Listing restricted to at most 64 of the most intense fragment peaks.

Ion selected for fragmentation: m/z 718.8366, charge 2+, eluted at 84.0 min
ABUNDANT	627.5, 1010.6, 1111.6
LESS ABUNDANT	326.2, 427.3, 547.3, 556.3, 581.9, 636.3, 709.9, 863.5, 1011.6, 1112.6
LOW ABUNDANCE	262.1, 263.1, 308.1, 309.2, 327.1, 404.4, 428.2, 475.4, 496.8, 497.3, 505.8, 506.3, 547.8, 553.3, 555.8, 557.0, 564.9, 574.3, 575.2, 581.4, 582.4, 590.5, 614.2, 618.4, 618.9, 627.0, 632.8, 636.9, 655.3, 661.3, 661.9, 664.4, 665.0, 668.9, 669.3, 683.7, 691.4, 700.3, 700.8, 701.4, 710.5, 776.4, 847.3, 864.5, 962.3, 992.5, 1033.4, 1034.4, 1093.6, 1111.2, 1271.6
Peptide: [+304.2071]-VADEGSFTC[+57.0215]F
Estimated confidence: confident
Modified residues: a TMTpro tag on the N-terminus and carbamidomethylation on C9
Elemental formula: C57[13C]7H94N12[15N]2O21S
Error: -1.9 ppm
Intensity explained: 52%
Source protein: CD276 antigen (CD276, Q5ZPR3)
Residues whose order the peaks leave open: E4-G5, C9-F10
Explained peaks: b(8) at 1111.6 | b(7) at 1010.6 | parent-18(2+) at 709.9 | y(3) at 427.3 | y(2) at 326.2 | y(4)-18 at 556.3 | b(8)+i at 1112.6 | b(7)+i at 1011.6 | b(6) at 863.5 | y(4) at 574.3 | b(1) at 404.4 | b(3) at 590.5 | b(2) at 475.4 | y(9) at 1033.4 | b(4)-18 at 701.4 | y(8) at 962.3 | b(5) at 776.4 | y(2)-18 at 308.1 | b(8)-18 at 1093.6 | y(7) at 847.3 | y(9)+i at 1034.4 | y(5) at 661.3 | y(3)+i at 428.2 | b(6)+i at 864.5 | b(7)-18 at 992.5 | y(4)+i at 575.2

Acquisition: Sample source (organism): Homo sapiens. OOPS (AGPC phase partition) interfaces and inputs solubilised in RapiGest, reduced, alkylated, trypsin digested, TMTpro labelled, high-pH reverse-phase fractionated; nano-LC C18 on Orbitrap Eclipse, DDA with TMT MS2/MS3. Recorded for this sample: material: cultured cells; extract: OOPS interface (RNA-bound proteins); mixed conditions: mesothelioma patient-derived cell lines 7T, 8T, 13T and healthy primary control cells. Digested with trypsin. Precursors were fragmented using CID. Fragment m/z values are accurate only to about 0.5.